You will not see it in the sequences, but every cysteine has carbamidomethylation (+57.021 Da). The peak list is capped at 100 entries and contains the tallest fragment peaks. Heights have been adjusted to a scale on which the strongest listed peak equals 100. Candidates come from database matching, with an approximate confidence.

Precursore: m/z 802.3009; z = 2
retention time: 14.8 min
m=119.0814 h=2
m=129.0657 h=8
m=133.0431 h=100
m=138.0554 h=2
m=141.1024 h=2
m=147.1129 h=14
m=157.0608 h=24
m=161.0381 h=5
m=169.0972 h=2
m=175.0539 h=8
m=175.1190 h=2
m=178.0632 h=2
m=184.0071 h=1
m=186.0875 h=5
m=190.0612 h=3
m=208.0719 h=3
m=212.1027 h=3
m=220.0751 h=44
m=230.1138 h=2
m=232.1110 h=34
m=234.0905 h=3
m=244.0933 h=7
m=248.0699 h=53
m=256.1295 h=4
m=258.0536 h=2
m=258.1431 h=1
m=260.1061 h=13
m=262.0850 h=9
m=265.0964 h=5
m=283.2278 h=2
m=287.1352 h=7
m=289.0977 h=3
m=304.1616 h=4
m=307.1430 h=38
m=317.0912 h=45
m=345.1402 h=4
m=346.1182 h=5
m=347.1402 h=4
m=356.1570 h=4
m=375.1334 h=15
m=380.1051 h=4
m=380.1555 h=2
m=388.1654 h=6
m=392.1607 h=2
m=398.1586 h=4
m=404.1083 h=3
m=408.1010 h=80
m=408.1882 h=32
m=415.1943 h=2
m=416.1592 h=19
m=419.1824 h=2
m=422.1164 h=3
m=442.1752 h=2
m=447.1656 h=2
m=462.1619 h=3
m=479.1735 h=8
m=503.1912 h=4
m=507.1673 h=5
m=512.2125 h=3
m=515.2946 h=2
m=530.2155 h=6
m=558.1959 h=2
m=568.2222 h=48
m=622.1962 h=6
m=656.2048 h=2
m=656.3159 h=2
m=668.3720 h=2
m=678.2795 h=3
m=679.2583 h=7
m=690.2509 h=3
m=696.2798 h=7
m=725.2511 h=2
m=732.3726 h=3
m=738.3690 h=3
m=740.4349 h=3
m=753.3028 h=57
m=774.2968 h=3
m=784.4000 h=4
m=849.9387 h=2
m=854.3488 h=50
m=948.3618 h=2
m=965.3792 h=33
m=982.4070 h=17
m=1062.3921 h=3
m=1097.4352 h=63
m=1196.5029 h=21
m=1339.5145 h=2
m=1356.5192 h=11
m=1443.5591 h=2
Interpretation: CSCVDQTGQCTCK - high, 99%
Molecular formula: C58H98N20O25S4
Calculated mass: 1602.5895 Da
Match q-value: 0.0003
Ions assigned: [(133.0431, "a1"), (147.1129, "y1"), (186.0875, "int. GQ"), (212.1027, "int. QT-H2O"), (220.0751, "a2"), (230.1138, "int. QT"), (232.1110, "int. CV-CO"), (234.0905, "int. CT-CO"), (244.0933, "int. DQ"), (248.0699, "b2"), (260.1061, "int. CV"), (262.0850, "int. CT"), (287.1352, "int. QTG"), (289.0977, "int. QC"), (307.1430, "y2"), (345.1402, "int. DQT"), (346.1182, "int. GQC"), (347.1402, "int. SCV"), (375.1334, "int. CVD"), (380.1051, "a3"), (404.1083, "int. CTC-H2O"), (408.1010, "b3"), (408.1882, "y3"), (415.1943, "int. QTGQ"), (422.1164, "int. CTC"), (447.1656, "int. TGQC"), (462.1619, "int. SCVD"), (479.1735, "a4"), (503.1912, "int. CVDQ"), (507.1673, "b4"), (568.2222, "y4"), (622.1962, "b5"), (679.2583, "y5-NH3"), (696.2798, "y5"), (753.3028, "y6"), (854.3488, "y7"), (965.3792, "y8-NH3"), (982.4070, "y8"), (1097.4352, "y9"), (1196.5029, "y10"), (1339.5145, "y11-NH3"), (1443.5591, "y12")]

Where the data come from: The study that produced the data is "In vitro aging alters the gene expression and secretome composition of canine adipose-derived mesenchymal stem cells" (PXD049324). The biological material was derived from Canis lupus familiaris. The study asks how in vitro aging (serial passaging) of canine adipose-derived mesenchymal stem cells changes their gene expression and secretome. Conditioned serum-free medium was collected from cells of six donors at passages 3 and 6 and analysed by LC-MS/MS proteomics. Conditions of this sample: strain: adipose-derived mesenchymal stem cells; material: secretome (conditioned culture medium); health: healthy donor; medium: serum-free DMEM low glucose, 48 h; extract: TCA/deoxycholate protein precipitation, trypsin digest. Cleaved with trypsin. Instrument used: Q Exactive Plus.